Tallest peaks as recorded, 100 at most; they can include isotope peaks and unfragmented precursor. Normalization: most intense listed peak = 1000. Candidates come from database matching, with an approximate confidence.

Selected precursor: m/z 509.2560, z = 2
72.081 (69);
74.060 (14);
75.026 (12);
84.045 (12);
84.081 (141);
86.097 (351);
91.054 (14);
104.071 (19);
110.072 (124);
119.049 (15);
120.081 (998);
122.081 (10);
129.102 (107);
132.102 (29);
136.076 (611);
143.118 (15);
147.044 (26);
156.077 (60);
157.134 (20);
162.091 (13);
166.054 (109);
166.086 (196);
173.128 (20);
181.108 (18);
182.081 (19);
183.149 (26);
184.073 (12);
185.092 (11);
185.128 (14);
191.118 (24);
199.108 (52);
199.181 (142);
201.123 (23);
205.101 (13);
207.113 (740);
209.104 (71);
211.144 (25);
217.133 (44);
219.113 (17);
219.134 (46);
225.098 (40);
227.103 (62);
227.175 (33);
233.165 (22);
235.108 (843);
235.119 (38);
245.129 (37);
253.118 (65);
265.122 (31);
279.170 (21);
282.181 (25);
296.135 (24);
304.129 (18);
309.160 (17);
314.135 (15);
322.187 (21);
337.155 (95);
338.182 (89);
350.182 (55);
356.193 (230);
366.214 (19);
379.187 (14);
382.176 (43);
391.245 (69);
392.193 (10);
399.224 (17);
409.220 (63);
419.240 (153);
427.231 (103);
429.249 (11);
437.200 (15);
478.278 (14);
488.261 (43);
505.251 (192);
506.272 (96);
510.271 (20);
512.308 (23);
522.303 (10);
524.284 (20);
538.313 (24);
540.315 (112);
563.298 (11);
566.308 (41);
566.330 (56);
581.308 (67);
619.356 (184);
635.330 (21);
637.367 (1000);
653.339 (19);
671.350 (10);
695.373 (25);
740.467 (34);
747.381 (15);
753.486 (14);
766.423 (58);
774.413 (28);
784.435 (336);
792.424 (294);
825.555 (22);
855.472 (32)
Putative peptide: KAFSFPSSF
How sure: good
Modified residues: none | Formula: C50H68N10O13 | Calculated mass: 1016.4967 Da | Precursor error: +0.7 ppm | Explained intensity: 25% | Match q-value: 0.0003 | Species: Homo sapiens | Order taken from the database: K1-F5, P6-S7
Interpreted peaks: y1 at 166.086, y2 at 253.118, y4 at 437.200, b5 at 581.308, y2-H2O at 235.108, b5-H2O at 563.298, b7-H2O at 747.381, immonium K-NH3 at 84.081, immonium F at 120.081
Probable second peptide in the scan: YAFPLAHSL, charge 2, m/z 509.77; its peaks: y1 at 132.102, y2 at 219.134, y3 at 356.193, b3 at 382.176, y4 at 427.231, y5 at 540.315, y6 at 637.367, y7 at 784.435, y8 at 855.472

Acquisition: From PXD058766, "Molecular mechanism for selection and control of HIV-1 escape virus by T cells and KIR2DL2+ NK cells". Species listed for the study: Homo sapiens and Human immunodeficiency virus 1. The sample: strain: CD4.221-C*12:02; material: B lymphoblastoid cells; treatment: HIV-1 NL4-3 PolV472A infection; genotype: virus Pol V472A mutant; time: 3 days post infection; extract: HLA class I peptides (W6/32 immunoprecipitation); fraction: even fraction pool. No protease digestion was performed before the peptides were measured. Measured on Q Exactive HF.